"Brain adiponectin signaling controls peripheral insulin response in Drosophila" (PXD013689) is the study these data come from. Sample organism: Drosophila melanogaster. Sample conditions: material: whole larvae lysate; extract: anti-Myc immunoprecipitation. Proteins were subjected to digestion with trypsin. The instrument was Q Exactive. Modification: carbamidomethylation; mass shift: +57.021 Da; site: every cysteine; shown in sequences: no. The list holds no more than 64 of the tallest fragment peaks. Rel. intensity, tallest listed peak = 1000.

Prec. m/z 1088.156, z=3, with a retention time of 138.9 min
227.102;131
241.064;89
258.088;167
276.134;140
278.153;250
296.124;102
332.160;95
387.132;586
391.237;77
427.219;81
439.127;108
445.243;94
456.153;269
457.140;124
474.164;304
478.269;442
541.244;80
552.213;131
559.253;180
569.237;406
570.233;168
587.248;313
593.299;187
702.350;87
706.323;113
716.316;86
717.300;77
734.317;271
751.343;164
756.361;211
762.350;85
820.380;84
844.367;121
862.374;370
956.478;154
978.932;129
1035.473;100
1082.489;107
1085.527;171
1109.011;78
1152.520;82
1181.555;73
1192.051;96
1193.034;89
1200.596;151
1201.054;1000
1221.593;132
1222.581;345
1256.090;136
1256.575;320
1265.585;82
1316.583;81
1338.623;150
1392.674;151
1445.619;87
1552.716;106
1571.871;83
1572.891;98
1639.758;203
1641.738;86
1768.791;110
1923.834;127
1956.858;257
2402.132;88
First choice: CPESLFQPSFLGMESCGIHETVYN[+0.9840]SIMK
Reliability: 99%
Close rivals: -
Elemental formula: C142H216N34O46S4; Calculated monoisotopic mass: 3261.4491 Da; Cleavages seen: 22 of 27; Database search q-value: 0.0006; Observed mass: 3261.446 Da; Order not shown by the fragments: C1-P2, G12-M13, G17-I18, T21-V22, M27-K28
Peak annotations: 227.10 -> int. PE, 258.09 -> b2, 276.13 -> int. FQ, 278.15 -> y2, 332.16 -> int. PSF, 387.13 -> b3, 391.24 -> y3, 427.22 -> int. PESL, 445.24 -> int. PSFL, 456.15 -> b4-H2O, 474.16 -> b4, 478.27 -> y4, 559.25 -> a5, 569.24 -> b5-H2O, 587.25 -> b5, 593.30 -> y5, 702.35 -> int. PESLFQ, 706.32 -> a6, 716.32 -> b6-H2O, 734.32 -> b6, 756.36 -> y6, 820.38 -> y14^2, 844.37 -> b7-H2O, 862.37 -> b7, 956.48 -> y8, 978.93 -> y17^2, 1035.47 -> y18^2, 1082.49 -> p-NH3^3, 1085.53 -> y9, 1109.01 -> y19^2, 1152.52 -> y20^2, 1192.05 -> y21-H2O^2, 1201.05 -> y21^2, 1222.58 -> y10, 1256.09 -> y22-H2O^2, 1256.58 -> y22-NH3^2, 1338.62 -> y23^2, 1392.67 -> y12, 1552.72 -> y13, 1639.76 -> y14, 1768.79 -> y15, 1956.86 -> y17